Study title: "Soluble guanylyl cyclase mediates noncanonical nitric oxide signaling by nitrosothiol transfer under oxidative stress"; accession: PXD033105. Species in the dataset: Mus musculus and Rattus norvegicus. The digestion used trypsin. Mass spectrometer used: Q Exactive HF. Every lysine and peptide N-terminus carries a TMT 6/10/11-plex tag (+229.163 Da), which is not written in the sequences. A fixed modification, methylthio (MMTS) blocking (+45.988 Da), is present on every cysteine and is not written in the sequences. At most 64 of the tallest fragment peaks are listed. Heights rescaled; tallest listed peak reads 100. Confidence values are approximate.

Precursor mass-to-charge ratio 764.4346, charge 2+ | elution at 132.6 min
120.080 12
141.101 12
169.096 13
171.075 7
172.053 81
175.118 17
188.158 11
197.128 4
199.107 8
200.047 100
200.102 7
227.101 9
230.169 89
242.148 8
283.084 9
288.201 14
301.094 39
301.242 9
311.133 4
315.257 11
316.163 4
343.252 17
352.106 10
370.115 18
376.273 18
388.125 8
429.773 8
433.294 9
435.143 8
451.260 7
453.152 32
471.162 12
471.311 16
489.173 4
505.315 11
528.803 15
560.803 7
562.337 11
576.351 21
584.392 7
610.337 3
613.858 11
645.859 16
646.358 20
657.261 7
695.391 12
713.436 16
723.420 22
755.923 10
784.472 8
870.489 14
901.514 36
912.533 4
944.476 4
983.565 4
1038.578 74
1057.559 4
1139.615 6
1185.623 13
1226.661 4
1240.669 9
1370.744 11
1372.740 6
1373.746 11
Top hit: LQLEAQAQELR [0.90]
Chemical formula: C63[13C]4H115N18[15N]O21
Calculated monoisotopic mass: 1526.8619 Da
Precursor error: -4.8 ppm
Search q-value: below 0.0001
Source protein: Small ribosomal subunit protein mS26 (Mrps26, Q9EPJ3)
Location: 124-134
Measured neutral mass: 1526.855 Da
Interpreted peaks:
175.118 → y1
230.169 → cleaved tag
288.201 → y2
315.257 → a1
343.252 → b1
471.311 → b2
584.392 → b3
713.436 → b4
755.923 → parent-17^2
784.472 → b5
912.533 → b6
944.476 → y8
983.565 → b7
1057.559 → y9
1185.623 → y10
1240.669 → b9